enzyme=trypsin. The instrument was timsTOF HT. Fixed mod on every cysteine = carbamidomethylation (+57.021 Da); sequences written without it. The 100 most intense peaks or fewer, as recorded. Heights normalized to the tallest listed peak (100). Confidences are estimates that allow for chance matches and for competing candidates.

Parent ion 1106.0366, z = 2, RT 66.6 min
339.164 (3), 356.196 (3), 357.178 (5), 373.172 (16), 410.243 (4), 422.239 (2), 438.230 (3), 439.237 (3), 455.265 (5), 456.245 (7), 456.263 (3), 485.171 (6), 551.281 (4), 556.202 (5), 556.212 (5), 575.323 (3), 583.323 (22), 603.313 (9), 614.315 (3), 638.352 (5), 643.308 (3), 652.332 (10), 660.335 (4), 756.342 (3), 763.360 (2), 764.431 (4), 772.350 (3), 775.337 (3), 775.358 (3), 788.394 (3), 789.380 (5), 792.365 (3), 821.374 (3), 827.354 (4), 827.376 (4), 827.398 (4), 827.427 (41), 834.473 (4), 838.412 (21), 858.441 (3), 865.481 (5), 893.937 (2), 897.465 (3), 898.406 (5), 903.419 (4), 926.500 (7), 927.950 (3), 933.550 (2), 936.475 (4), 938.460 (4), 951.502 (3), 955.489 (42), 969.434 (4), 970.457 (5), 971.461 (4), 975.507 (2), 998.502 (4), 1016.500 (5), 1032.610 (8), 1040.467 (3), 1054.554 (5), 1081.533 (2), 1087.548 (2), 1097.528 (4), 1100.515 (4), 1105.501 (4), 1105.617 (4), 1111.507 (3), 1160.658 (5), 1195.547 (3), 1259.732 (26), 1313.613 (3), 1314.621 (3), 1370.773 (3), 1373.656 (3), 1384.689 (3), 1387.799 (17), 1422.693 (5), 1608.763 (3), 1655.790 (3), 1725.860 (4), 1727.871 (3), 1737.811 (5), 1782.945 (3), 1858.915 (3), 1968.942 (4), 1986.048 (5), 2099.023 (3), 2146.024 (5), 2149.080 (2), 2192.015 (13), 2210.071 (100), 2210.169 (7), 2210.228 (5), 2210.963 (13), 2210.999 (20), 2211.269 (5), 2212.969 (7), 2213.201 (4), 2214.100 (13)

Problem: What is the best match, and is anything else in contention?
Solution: ELNVFGENIDEIWTEFQK
Match probability: 0.99

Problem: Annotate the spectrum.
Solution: 422.239 [y3+] | 551.281 [y4+] | 652.332 [y5+] | 838.412 [y6+] | 951.502 [y7+] | 1195.547 [y9+] | 1422.693 [y11+] | 1608.763 [y13+] | 927.950 [y15++] | 1968.942 [y16+] | 357.178 [b3+] | 456.245 [b4+] | 603.313 [b5+] | 660.335 [b6+] | 789.380 [b7+] | 903.419 [b8+] | 1016.500 [b9+] | 1373.656 [b12+] | 821.374 [y6-NH3+] | 1737.811 [y14-H2O+] | 339.164 [b3-H2O+] | 438.230 [b4-H2O+] | 643.308 [b6-NH3+] | 772.350 [b7-NH3+] | 998.502 [b9-H2O+] | 575.323 [a5+] | 1097.528 [precursor-NH3++]

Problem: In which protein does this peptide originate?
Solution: NUDIX domain-containing protein (D1632_07910, A0A3M7LDI6), residues 46 to 63 (other genes whose proteins hold it: 1).

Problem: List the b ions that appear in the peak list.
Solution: b3, b4, b5, b6, b7, b8, b9 and b12.

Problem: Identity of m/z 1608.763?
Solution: The identity of the m/z 1608.763 peak is y13+: the last 13 residues (GENIDEIWTEFQK), charge 1+.

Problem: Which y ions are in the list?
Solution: y3, y4, y5, y6, y7, y9, y11, y13, y15 and y16.